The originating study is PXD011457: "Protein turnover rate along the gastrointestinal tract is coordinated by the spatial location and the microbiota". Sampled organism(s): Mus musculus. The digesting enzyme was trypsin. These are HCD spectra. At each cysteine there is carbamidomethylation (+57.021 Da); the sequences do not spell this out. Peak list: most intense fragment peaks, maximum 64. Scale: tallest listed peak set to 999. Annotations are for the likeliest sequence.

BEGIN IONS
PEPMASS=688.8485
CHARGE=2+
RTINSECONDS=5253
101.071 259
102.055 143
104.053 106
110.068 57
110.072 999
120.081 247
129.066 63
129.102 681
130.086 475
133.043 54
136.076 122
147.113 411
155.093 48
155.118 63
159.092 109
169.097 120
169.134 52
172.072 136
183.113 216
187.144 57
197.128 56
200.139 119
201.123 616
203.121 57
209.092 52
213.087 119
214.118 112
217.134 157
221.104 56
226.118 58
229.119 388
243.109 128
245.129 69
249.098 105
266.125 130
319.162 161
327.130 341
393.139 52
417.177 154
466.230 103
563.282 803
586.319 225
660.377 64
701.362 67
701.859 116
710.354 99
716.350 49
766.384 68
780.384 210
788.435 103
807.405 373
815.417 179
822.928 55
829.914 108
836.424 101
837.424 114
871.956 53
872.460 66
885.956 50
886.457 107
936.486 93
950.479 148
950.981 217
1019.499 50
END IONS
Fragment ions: 101.071 immonium Q | 102.055 a1 | 120.081 immonium F | 129.102 y1-H2O | 130.086 y1-NH3 | 147.113 y1 | 201.123 a2 | 229.119 b2 | 319.162 y3 | 417.177 int. PFGD | 466.230 y4 | 563.282 y5 | 710.354 y6 | 807.405 y7
Sequence: EVVNQPFPFGDK
P(correct): 99%
Modifications: none | Chemical formula: C64H93N15O19 | Monoisotopic mass: 1375.6772 Da | Precursor mass error: +3.8 ppm | Explained intensity: 45% | Backbone bonds with an ion: 7 of 11 | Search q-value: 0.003 | Protein: Inositol 1,4,5-trisphosphate-gated calcium channel ITPR2 (Itpr2, Q9Z329) | Residues: 844-855 | Organism: Mus musculus | Observed mass: 1375.682 Da | Order taken from the database: E1-V2, V3-Q5, G10-D11